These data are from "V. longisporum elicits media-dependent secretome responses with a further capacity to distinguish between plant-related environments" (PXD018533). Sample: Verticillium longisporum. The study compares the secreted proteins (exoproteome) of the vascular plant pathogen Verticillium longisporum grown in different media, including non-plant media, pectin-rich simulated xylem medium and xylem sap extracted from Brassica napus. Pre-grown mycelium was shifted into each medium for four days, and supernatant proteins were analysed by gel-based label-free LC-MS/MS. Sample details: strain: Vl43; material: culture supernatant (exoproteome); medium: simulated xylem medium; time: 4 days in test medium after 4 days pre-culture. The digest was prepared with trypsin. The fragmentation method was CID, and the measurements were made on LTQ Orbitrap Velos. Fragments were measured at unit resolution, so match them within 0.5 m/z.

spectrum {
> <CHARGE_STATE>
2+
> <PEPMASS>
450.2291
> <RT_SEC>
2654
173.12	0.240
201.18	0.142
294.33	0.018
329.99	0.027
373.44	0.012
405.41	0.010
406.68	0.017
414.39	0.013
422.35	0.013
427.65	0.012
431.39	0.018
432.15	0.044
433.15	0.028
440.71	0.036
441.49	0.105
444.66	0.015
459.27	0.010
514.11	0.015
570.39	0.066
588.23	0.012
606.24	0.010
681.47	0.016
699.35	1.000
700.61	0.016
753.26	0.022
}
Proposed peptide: SLEEFFK
ID confidence: confident, 99%
Modified residues: none | Formula: C43H62N8O13 | Monoisotopic mass: 898.4436 Da | Intensity explained: 78% | Bond coverage: 3 of 6 | Residues whose order the peaks leave open: S1-L2, E4-F6
Marked peaks:
a(2)	173.12
b(2)	201.18
b(3)	329.99
y(4)	570.39
y(5)	699.35
b(6)	753.26